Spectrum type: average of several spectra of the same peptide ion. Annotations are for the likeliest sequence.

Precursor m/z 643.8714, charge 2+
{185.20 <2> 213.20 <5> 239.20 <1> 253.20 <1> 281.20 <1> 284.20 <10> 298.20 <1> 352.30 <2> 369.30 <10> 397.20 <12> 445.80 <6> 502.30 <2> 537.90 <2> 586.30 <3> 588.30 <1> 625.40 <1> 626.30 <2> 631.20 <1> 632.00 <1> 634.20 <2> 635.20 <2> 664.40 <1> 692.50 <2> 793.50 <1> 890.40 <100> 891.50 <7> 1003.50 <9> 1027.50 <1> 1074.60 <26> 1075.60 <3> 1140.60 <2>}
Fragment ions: 213.20 [b2], 284.20 [b3], 369.30 [a4], 397.20 [b4], 445.80 [y7 2+], 890.40 [y7], 891.50 [y7 13C], 1003.50 [y8], 1027.50 [b9], 1074.60 [y9], 1075.60 [y9 13C], 1140.60 [b10]
Putative IDs:
* LVALPEFQELK (confident, 99%)
Modified residues: none
Bonds covered: 5 of 10
Order not fixed by the main ion series: L1-V2, P5-E9

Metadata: Species of origin: Schizosaccharomyces pombe. MS/MS fragmentation: CID. Expect fragment mass errors of up to 0.5 m/z.